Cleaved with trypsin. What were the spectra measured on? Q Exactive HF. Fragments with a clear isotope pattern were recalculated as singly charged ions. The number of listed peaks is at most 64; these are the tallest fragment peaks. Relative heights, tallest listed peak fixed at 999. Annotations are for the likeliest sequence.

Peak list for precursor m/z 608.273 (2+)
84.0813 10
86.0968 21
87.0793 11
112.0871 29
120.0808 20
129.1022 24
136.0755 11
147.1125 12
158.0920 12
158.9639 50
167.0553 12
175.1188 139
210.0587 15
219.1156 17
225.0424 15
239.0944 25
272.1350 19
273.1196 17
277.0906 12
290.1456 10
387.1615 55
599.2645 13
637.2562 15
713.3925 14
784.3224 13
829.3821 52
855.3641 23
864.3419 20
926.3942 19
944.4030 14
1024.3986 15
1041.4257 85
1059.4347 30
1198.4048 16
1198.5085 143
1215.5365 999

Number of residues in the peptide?
The peptide is 10 residues long.

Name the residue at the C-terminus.
Arginine, i.e. R.

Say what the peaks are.
y1 = 175.1188 | y2 = 290.1456 | y7 = 829.3821 | y8 = 944.4030 | y9 = 1059.4347 | b2 = 272.1350 | b3 = 387.1615 | b5 = 637.2562 | b6 = 784.3224 | b7 = 855.3641 | b8 = 926.3942 | b9 = 1041.4257 | y1-NH3 = 158.0920 | y2-NH3 = 273.1196 | b9-NH3 = 1024.3986 | precursor-H2O++ = 599.2645 | precursor = 1215.5365 | R-NH3 immonium = 112.0871 | F immonium = 120.0808 | Y immonium = 136.0755

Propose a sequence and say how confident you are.
RDDSYFAADR
Estimated probability: 0.99

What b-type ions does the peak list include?
b2, b3, b5, b6, b7, b8 and b9.

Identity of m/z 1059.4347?
The peak at m/z 1059.4347 is the ion y9, which here means the last 9 residues (DDSYFAADR), charge 1+.